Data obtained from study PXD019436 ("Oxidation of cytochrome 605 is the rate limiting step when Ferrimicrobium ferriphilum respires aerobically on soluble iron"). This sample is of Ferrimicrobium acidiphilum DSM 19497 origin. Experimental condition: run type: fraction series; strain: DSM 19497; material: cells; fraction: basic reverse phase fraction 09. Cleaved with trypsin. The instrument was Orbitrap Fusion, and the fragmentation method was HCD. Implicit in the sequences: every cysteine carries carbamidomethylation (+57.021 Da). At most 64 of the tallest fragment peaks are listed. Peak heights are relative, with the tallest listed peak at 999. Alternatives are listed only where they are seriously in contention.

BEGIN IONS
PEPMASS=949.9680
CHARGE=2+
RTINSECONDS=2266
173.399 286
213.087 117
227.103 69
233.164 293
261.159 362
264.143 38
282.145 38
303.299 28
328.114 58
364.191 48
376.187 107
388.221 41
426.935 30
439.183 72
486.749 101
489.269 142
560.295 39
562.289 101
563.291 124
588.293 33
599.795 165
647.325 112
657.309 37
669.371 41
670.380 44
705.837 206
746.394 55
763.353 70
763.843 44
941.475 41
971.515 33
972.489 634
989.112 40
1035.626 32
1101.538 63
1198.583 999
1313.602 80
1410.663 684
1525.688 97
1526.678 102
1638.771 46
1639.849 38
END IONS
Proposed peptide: IFLDPDPEPEVSWQAR (prob. 99%)
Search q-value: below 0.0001
Protein: NAD-specific glutamate dehydrogenase (gdhB, A0A0D8FYP6)
Location: 986-1001
Organism: Ferrimicrobium acidiphilum
Observed mass: 1897.921 Da
Peptide ends: one end was not made by the enzyme
What each peak is:
560.30	y4
647.33	y5
746.39	y6
972.49	y8
486.75	y8^2
1101.54	y9
1198.58	y10
599.80	y10^2
1313.60	y11
657.31	y11^2
1410.66	y12
705.84	y12^2
1525.69	y13
763.35	y13^2
1638.77	y14
261.16	b2
489.27	b4
233.16	a2
213.09	internal-DP
227.10	internal-PE
328.11	internal-DPD
376.19	internal-FLD
439.18	internal-PDPE